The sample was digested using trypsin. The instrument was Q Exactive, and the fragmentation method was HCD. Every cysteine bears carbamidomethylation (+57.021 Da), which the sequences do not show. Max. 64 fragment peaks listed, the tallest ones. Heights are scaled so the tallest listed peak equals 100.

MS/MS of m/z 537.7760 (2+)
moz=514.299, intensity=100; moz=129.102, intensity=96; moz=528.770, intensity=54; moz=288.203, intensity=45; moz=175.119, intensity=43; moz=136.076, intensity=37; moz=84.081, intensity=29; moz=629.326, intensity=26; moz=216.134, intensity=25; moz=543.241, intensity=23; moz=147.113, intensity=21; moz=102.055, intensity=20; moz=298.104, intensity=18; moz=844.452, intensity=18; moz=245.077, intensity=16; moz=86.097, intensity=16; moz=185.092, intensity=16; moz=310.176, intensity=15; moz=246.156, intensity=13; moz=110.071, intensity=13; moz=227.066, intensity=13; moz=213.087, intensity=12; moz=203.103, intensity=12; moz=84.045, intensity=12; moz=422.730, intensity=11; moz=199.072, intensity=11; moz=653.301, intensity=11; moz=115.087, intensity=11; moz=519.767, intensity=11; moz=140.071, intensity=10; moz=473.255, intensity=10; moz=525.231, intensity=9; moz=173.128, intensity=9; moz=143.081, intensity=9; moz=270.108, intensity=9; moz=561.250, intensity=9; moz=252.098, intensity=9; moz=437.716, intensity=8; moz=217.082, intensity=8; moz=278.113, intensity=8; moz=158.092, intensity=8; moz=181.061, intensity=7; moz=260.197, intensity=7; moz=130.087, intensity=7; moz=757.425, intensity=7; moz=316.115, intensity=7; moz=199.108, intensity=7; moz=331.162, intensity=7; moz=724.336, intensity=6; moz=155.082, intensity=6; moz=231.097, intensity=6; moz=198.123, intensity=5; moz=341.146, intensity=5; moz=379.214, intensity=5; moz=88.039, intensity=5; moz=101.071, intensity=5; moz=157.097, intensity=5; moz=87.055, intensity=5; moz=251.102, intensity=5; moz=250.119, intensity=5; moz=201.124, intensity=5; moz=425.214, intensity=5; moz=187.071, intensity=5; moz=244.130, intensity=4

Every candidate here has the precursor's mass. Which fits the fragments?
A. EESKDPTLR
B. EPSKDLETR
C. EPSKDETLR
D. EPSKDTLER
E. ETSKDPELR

E, peptide ETSKDPELR. The b and y ions that match come to 3 for A, 2 for B, 3 for C, 2 for D and 11 for E.

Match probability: 0.99
Peak identities: 84.045 [E-18 immonium]; 84.081 [K-17 immonium]; 86.097 [L/I immonium]; 88.039 [D immonium]; 102.055 [a(1)]; 158.092 [y(1)-17]; 175.119 [y(1)]; 198.123 [int. SK-18]; 203.103 [a(2)]; 213.087 [b(2)-18]; 216.134 [int. SK]; 231.097 [b(2)]; 244.130 [int. KD]; 288.203 [y(2)]; 331.162 [int. SKD]; 379.214 [y(6)^2]; 422.730 [y(7)^2]; 473.255 [y(8)^2]; 514.299 [y(4)]; 528.770 [precursor-18^2]; 543.241 [b(5)-18]; 561.250 [b(5)]; 629.326 [y(5)]; 757.425 [y(6)]; 844.452 [y(7)]